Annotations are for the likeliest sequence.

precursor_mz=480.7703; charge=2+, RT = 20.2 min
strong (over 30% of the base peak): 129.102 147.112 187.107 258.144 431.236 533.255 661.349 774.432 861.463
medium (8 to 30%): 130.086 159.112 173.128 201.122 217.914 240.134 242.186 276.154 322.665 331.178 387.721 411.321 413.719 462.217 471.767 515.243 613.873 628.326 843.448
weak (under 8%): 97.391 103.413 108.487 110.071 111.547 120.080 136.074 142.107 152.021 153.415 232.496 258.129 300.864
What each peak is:
- y1-H2O, 129.10
- y1-NH3, 130.09
- y1, 147.11
- a2, 159.11
- int SL-CO, 173.13
- b2, 187.11
- int SL, 201.12
- int LK, 242.19
- y2-H2O, 258.14
- y2, 276.15
- y6-NH3++, 322.67
- y6++, 331.18
- y7++, 387.72
- y8++, 431.24
- y4, 462.22
- precursor-H2O++, 471.77
- y5-H2O, 515.24
- y5, 533.26
- y6, 661.35
- y7, 774.43
- y8-H2O, 843.45
- y8, 861.46
Top hit: VSLKAGEEK - 0.99
Formula: C41H73N11O15 | Calculated mass: 959.5288 Da | Error: -2.8 ppm | Bond coverage: 7 of 8 | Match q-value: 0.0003 | Source protein: Candidate beta-glycosidase Glycoside hydrolase family 3 (Fjoh_3389, A5FEH0) | Position in protein: 682-690 | Observed mass: 959.526 Da | Stretches of unproven order: G6-E7

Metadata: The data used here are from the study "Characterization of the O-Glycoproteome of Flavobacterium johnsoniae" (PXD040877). The sample derives from Flavobacterium johnsoniae UW101. The sample: strain: UW101; extract: SDS-PAGE gel bands, trypsin digest. Proteolytic enzyme: trypsin. Spectrometer: Orbitrap Fusion Lumos.